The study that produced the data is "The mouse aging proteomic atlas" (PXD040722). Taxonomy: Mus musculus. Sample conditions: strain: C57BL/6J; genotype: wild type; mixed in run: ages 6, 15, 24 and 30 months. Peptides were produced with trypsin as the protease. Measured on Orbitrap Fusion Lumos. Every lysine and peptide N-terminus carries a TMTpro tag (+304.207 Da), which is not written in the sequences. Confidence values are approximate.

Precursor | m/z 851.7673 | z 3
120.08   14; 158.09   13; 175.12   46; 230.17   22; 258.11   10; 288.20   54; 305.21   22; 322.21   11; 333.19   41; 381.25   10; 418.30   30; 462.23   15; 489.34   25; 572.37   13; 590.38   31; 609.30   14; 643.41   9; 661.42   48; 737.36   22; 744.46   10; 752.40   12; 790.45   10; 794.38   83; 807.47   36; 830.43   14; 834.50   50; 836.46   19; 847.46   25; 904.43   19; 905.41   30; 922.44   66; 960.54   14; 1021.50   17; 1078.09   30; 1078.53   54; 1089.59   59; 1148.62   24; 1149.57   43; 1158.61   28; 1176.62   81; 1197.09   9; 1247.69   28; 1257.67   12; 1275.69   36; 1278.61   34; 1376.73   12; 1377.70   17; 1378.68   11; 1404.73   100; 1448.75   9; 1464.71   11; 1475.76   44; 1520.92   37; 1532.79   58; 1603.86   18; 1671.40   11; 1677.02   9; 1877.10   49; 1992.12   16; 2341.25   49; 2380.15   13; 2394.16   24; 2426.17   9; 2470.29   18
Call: RQEELESVEAGVQGGAFEGTR (99%)
Mods: only the fixed ones | Calculated monoisotopic mass: 2552.2791 Da | Error: +0.4 ppm | Share of listed intensity explained: 60% | Cleavages seen: 15 of 20 | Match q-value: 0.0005 | Protein: EH domain-containing protein 2 (Ehd2, Q8BH64) | Protein positions: 398-418 | Neutral mass: 2552.280 Da | Cleavage: one end was not made by the enzyme | Residues whose order the peaks leave open: R1-E4, G15-A16, G19-T20
Peak annotations: {"175.12": "y1", "333.19": "y3", "462.23": "y4", "609.30": "y5", "737.36": "y7", "794.38": "y8", "922.44": "y9", "1021.50": "y10", "1078.53": "y11", "1149.57": "y12", "1278.61": "y13", "1464.71": "y15", "847.46": "b4", "960.54": "b5", "1089.59": "b6", "1176.62": "b7", "1275.69": "b8", "1404.73": "b9", "1475.76": "b10", "1532.79": "b11", "158.09": "y1-17", "904.43": "y9-18", "905.41": "y9-17", "830.43": "b4-17", "1158.61": "b7-18", "1257.67": "b8-18", "1148.62": "a7", "1247.69": "a8", "1376.73": "a9", "258.11": "int QE", "120.08": "immonium F", "305.21": "tag ion"}